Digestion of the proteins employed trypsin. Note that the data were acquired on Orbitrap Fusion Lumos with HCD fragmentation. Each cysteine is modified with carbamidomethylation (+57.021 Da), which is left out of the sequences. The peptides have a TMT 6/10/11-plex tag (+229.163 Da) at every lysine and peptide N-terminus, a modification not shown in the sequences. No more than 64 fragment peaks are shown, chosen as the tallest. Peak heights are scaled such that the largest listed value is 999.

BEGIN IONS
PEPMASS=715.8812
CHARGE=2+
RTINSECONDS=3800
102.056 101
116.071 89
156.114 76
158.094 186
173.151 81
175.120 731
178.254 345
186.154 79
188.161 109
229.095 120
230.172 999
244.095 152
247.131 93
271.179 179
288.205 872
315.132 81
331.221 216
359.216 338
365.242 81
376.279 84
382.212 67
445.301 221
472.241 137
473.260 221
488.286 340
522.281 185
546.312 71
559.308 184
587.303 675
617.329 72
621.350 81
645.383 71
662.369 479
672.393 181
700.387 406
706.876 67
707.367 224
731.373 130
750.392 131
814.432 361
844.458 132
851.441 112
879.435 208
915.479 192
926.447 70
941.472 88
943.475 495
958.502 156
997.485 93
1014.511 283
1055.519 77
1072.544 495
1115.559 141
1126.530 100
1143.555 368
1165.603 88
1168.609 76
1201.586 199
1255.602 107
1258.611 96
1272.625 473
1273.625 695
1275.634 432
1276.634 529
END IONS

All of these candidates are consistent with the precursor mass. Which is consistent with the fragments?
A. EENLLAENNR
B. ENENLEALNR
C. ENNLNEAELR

Answer: C (ENNLNEAELR).

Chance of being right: 0.99
Fragment matches: 230.172: cleaved tag, 288.205: y2, 175.120: y1, 587.303: b3, 1072.544: y9, 943.475: b6, 700.387: b4, 1143.555: b8, 814.432: b5, 488.286: y4, 359.216: b1, 1014.511: b7, 707.367: parent-NH3^2, 473.260: b2, 331.221: a1, 915.479: a6, 158.094: y1-NH3, 559.308: a3, 672.393: a4, 271.179: y2-NH3, 958.502: y8, 244.095: internal NE, 1115.559: a8, 844.458: y7, 731.373: y6, 229.095: internal NN, 102.056: E immonium, 1126.530: b8-NH3, 997.485: b7-NH3, 941.472: y8-NH3, 315.132: internal NEA, 1055.519: y9-NH3, 617.329: y5, 926.447: b6-NH3, 706.876: parent-H2O^2